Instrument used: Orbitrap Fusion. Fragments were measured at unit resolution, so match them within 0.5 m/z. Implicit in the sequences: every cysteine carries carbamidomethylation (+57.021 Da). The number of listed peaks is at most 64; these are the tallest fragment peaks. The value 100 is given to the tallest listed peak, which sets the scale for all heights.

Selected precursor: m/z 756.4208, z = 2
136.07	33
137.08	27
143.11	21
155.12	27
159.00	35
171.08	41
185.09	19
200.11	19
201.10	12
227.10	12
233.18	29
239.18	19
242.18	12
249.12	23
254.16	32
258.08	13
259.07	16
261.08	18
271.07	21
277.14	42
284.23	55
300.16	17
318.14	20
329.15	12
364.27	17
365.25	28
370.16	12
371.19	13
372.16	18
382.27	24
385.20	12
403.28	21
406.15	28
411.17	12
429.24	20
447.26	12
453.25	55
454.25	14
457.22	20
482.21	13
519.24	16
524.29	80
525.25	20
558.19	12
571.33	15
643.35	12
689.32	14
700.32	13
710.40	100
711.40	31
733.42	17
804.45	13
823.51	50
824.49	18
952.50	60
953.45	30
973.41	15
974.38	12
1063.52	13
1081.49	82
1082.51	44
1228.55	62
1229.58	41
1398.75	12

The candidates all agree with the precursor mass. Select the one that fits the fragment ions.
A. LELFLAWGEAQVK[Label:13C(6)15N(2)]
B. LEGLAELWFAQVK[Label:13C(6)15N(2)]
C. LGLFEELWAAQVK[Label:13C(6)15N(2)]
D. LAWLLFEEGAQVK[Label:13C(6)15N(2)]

The answer is C, LGLFEELWAAQVK[Label:13C(6)15N(2)]. How many b and y ions does each candidate match? 6 for A, 7 for B, 15 for C and 10 for D.

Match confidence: 0.99
Fragment assignments: a2 143.11, y1 155.12, Imm-W 159.00, b2 171.08, y2 254.16, b3 284.23, y3-18 364.27, y3-17 365.25, y3 382.27, a4 403.28, y4 453.25, y4 13C 454.25, y5 524.29, y5 13C 525.25, b6 689.32, y6 710.40, y6 13C 711.40, y7 823.51, y7 13C 824.49, y8 952.50, y8 13C 953.45, y9-18 1063.52, y9 1081.49, y9 13C 1082.51, y10 1228.55, y10 13C 1229.58, y12 1398.75